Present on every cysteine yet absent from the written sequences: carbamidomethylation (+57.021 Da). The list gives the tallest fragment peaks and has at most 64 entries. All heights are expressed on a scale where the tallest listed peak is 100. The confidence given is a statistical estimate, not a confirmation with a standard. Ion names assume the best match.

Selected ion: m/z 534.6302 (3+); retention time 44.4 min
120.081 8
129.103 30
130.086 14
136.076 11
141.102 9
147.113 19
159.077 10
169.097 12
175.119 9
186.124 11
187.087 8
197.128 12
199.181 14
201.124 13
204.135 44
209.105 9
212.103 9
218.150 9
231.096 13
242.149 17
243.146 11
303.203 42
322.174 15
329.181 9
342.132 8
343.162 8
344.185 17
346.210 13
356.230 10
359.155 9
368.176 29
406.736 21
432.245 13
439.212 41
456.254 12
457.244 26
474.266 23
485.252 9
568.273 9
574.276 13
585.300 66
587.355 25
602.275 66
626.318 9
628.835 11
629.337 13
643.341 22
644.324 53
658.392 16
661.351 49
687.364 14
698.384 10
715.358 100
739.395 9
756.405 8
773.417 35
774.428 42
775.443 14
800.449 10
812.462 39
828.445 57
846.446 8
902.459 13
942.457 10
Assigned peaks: {"147.113": "y1 +K", "204.135": "y2 +G", "303.203": "y3 +V", "432.245": "y4 +E", "661.351": "y6 +QT", "774.428": "y7 +I", "368.176": "b3 +MVH", "439.212": "b4 +A", "602.275": "b5 +Y", "715.358": "b6 +I", "828.445": "b7 +L", "129.103": "y1-H2O", "130.086": "y1-NH3", "186.124": "y2-H2O", "643.341": "y6-H2O", "644.324": "y6-NH3", "322.174": "y6-H2O++", "687.364": "a6", "800.449": "a7", "209.105": "internal HA", "231.096": "internal TE", "242.149": "internal IQ", "359.155": "internal QTE", "485.252": "internal HAYI", "136.076": "imm(Y)"}
Top candidate: MVHAYILIQTEVGK (very high)
Matched intensity: 56% | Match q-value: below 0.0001 | Protein: Transcription regulator AsnC/Lrp ligand binding domain-containing protein (FRAAL5817, Q0RDL9) | Protein's organism: Frankia alni
Likely co-fragmented peptide: NKLNDLEDALQQAK, 3+, precursor 533.95. Ions: y2 218.150, b2 243.146, y3 346.210, b3 356.230, y4 474.266, b5 585.300, y5 587.355, y6 658.392, b6 698.384, y7 773.417, y8 902.459, b8 942.457

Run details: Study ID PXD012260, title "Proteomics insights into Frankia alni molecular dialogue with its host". The biological material was derived from Frankia alni ACN14a. Experimental condition: strain: ACN14a. Proteins were digested with trypsin. These spectra were measured on Q Exactive.